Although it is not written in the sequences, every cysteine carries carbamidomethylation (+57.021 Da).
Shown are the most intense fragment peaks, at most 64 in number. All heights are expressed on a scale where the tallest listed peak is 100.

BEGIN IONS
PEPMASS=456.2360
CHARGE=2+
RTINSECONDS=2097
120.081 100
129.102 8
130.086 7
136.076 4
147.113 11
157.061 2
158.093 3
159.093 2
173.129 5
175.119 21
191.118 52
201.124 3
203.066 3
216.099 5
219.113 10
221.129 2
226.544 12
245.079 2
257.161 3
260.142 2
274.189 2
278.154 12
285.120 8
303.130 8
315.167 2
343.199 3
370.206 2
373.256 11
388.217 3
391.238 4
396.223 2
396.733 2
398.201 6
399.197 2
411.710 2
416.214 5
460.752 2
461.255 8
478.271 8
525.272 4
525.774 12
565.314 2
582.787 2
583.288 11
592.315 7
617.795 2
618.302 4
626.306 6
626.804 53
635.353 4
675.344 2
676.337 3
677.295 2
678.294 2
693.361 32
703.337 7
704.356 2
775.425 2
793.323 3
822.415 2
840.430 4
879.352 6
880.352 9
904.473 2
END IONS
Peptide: AFTNSLMK (0.99)
Molecular formula: C40H66N10O12S | Bonds covered: 7 of 7 | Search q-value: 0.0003 | Order not shown by the fragments: none
Fragment ions: immonium F (120.081), y1-18 (129.102), y1-17 (130.086), y1 (147.113), internal-SL-28 (173.129), a2 (191.118), internal-SL (201.124), internal-TN (216.099), b2 (219.113), y2-18 (260.142), y2 (278.154), internal-TNS-18 (285.120), internal-TNS (303.130), internal-NSL (315.167), y3 (391.238), y7-18^2 (411.710), internal-TNSL (416.214), y4 (478.271), y5 (592.315), y6-18 (675.344), y6-17 (676.337), y6 (693.361), y7-18 (822.415), y7 (840.430)

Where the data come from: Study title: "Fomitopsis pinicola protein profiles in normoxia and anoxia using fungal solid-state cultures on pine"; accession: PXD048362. The analysed material came from Fomitopsis pinicola. The sample was digested using trypsin. Instrument: Orbitrap Exploris 480.